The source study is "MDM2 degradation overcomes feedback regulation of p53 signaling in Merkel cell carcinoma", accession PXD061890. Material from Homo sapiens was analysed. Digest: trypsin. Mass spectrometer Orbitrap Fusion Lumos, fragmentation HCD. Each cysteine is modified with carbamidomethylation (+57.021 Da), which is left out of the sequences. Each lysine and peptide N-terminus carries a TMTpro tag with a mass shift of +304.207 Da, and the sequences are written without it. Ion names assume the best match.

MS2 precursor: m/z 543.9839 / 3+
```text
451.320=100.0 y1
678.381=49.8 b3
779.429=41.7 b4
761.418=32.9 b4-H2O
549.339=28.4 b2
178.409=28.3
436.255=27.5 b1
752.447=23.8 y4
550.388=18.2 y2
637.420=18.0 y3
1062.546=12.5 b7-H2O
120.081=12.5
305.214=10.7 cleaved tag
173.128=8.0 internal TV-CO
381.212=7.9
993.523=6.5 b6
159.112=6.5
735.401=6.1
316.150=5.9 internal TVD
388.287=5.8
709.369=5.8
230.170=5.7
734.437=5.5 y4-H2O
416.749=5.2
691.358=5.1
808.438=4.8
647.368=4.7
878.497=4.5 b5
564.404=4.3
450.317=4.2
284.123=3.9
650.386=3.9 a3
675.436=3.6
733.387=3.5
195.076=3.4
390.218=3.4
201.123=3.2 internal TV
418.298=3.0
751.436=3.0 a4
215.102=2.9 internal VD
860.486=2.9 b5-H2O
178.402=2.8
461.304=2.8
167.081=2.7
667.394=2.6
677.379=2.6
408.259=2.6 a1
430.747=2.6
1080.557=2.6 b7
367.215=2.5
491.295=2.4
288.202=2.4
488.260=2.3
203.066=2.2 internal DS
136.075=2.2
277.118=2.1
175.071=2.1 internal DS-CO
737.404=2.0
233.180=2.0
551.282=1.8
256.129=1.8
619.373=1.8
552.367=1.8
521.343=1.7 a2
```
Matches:
- MLETVDSVK - 0.99
Molecular formula: C59[13C]14H126N12[15N]4O22S; Monoisotopic mass: 1628.9304 Da; Cleavages seen: 8 of 8; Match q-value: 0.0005; From protein: Pyridoxal phosphate homeostasis protein (PLPBP, O94903); Taxon: Homo sapiens; Order not fixed by the main ion series: none